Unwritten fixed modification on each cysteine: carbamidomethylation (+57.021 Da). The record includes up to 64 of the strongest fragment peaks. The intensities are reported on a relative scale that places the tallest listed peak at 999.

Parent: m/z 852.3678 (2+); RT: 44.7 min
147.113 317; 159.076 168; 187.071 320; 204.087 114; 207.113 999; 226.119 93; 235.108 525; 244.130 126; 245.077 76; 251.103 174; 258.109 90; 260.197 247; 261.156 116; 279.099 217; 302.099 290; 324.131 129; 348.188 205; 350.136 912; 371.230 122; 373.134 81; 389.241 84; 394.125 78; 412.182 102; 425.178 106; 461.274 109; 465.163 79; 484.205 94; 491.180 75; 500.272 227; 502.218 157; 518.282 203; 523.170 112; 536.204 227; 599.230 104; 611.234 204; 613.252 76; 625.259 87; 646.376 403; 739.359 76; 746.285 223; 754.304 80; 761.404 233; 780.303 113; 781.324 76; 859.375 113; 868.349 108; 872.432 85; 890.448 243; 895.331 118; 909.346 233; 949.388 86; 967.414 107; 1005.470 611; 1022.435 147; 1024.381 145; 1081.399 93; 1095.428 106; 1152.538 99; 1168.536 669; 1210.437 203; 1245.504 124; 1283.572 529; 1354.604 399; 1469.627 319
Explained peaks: y1 +K = 147.113, y2 +I = 260.197, y3 +E = 389.241, y4 +E = 518.282, y5 +K = 646.376, y6 +D = 761.404, y7 +E = 890.448, y8 +D = 1005.470, y9 +Y = 1168.536, y10 +D = 1283.572, y11 +A = 1354.604, y12 +D = 1469.627, b2 +YA = 235.108, b3 +D = 350.136, b5 +AD = 536.204, y3-H2O = 371.230, y4-H2O = 500.272, y7-H2O = 872.432, a2 = 207.113, internal-AD-CO = 159.076, internal-AD = 187.071, internal-DK = 244.130, internal-DE = 245.077, internal-DY-CO = 251.103, internal-ADA = 258.109, internal-DY = 279.099, internal-DAD = 302.099, internal-ADAD = 373.134, internal-DYD = 394.125, internal-DADY = 465.163, internal-EDKE = 502.218, internal-DYDE = 523.170
Proposed peptides:
1) YADADYDEDKEEIK (0.99)
PTMs: none | Calculated monoisotopic mass: 1702.7210 Da | Intensity explained: 71% | Bonds covered: 12 of 13 | Order not shown by the fragments: Y1-A2

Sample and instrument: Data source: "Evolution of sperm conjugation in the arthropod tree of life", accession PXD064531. Sample conditions: organism: Cuerna striata; material: spermatostyles (pooled from several males); extract: SDS-PAGE gel slice, in-gel tryptic digest; fraction: gel slice 2. The peptides result from digestion with trypsin. Recorded on Orbitrap Fusion Lumos.